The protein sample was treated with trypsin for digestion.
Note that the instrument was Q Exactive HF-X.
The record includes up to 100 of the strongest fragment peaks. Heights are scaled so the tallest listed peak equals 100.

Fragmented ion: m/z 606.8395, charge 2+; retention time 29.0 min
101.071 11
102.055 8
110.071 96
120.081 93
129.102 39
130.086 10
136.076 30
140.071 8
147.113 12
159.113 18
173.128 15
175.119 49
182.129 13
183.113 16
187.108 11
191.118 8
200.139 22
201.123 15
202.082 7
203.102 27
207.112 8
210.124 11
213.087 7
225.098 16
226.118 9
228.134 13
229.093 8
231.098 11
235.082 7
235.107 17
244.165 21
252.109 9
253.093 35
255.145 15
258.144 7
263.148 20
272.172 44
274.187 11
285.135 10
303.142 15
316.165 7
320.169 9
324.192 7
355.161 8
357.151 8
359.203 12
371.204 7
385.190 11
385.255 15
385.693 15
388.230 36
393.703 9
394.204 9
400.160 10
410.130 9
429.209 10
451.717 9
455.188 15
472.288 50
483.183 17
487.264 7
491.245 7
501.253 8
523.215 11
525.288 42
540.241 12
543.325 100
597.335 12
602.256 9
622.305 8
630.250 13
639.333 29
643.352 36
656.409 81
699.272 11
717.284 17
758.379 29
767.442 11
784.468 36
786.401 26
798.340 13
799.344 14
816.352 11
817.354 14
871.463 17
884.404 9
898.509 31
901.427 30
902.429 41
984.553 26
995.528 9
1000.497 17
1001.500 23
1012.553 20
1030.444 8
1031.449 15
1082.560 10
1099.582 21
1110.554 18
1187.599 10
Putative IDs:
  LSNNQLASLPR: 99%
Mods: none | Explained intensity: 30% | Bonds covered: 10 of 10 | Observed mass: 1211.664 Da
Annotation:
y5	543.33
y6	656.41
y4	472.29
y1	175.12
y2	272.17
y7	784.47
y8	898.51
y10	1099.58
y9	1012.55
b2-H2O	183.11
y2-NH3	255.15
y3	385.26
a2	173.13
b2	201.12
b5-NH3	540.24
Q immonium	101.07
y7-NH3	767.44
y10-NH3	1082.56
b4	429.21
y9-NH3	995.53
int. NNQ	357.15
Probable co-eluting peptide: TEDHFSVVDFNHNVR/3 at m/z 605.95, with b2 231.10, y2 274.19, y3 388.23, b4 483.18, y4 525.29, b5 630.25, y5 639.33, b6 717.28, y6 786.40, b7 816.35, y7 901.43, y8 1000.50, b9 1030.44